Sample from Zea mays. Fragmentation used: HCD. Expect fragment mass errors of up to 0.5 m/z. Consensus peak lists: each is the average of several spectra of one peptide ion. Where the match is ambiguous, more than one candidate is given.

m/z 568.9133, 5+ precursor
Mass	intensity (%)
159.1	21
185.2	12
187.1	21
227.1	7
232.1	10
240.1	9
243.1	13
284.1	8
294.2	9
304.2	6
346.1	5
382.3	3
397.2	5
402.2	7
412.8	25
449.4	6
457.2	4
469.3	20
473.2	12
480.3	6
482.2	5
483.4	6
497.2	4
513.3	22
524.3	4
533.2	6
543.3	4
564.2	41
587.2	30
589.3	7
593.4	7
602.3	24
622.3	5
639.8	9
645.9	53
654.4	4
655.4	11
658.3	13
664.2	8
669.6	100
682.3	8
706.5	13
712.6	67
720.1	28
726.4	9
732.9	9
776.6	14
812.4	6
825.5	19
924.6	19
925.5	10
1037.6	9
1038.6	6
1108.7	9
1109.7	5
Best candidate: C(cam)ALQNAASVAGM(ox)VLTTQAIVVEKPKPK
Assignment confidence: confident
Modifications: carbamidomethylation on C1 and oxidation on M12 | Chemical formula: C123H214N34O38S2 | Theoretical neutral mass: 2839.5300 Da | Intensity explained: 42% | Order taken from the database: C1-A2, L3-Q4, A7-V13, T16-Q17, E22-K23, P24-K27
Ion assignments:
669.6,y12++
587.2,b5
720.1,y13++
469.3,y4
825.5,y7
924.6,y8
776.6,y14++
658.3,b6
473.2,b4
925.5,y8 isotope
232.1,b2
294.2,b5++
1108.7,y10
1037.6,y9
726.4,y6
227.1,y2-NH3
1038.6,y9 isotope
480.3,y13+++
1109.7,y10 isotope